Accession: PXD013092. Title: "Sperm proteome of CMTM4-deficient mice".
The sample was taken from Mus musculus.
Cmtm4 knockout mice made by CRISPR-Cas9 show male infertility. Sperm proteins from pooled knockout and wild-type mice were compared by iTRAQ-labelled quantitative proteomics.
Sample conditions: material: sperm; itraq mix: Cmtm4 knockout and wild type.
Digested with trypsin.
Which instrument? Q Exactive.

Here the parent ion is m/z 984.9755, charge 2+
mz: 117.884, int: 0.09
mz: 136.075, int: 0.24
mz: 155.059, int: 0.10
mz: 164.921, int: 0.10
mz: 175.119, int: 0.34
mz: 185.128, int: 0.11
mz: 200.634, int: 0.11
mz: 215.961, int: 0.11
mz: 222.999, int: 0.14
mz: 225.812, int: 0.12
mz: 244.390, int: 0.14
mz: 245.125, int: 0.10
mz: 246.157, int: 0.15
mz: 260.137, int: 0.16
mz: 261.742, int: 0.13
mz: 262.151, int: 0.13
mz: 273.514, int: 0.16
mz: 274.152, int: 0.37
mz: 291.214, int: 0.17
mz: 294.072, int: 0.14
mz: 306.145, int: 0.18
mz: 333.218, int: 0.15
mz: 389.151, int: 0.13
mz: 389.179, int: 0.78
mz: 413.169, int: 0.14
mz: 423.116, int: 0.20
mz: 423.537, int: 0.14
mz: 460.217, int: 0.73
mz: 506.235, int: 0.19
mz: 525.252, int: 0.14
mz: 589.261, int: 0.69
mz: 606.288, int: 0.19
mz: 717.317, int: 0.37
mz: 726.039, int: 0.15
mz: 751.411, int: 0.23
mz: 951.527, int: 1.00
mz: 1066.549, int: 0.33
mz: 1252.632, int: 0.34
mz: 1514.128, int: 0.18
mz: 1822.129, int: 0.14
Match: (itraq4)-EDAEQWDSLYAALASR (99%)
Chemical formula: C83[13C]3H129N22[15N]O30
Monoisotopic mass: 1967.9347 Da
Matched intensity: 64%
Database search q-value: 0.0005
From protein: Enolase 4 (Eno4, Q8C042)
Organism: Mus musculus
Measured neutral mass: 1967.936 Da
Order not fixed by the main ion series: S8-L9, Y10-A14
Annotation: 175.119 = y1 | 262.151 = y2 | 751.411 = y7 | 951.527 = y9 | 1066.549 = y10 | 1252.632 = y11 | 274.152 = b1 | 389.179 = b2 | 460.217 = b3 | 589.261 = b4 | 717.317 = b5 | 245.125 = y2-NH3 | 246.157 = a1 | 185.128 = int. AL | 306.145 = int. YAA | 136.075 = imm. Y